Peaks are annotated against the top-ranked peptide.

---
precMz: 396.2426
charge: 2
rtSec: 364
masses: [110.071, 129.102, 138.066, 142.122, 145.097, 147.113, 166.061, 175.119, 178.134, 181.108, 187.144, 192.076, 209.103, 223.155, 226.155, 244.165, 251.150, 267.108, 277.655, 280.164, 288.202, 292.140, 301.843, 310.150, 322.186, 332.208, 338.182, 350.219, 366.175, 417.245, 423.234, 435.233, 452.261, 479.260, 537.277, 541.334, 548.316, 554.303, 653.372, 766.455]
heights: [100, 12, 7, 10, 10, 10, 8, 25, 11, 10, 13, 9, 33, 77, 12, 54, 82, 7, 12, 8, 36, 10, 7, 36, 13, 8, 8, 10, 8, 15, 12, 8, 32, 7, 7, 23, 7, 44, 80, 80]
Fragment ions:
147.113 → y1+
244.165 → y2+
541.334 → y5+
251.150 → b2+
435.233 → b4+
548.316 → b5+
129.102 → y1-H2O+
226.155 → y2-H2O+
223.155 → a2+
110.071 → Imm-H
Putative peptide: HLPSLPK, 0.98
Error: +0.7 ppm
Intensity explained: 40%
Cleavages seen: 4 of 6
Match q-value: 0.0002

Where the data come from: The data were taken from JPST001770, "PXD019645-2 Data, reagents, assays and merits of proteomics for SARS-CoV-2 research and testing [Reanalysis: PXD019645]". Protein cleavage by trypsin. Mass spectrometer used: Orbitrap Fusion Lumos.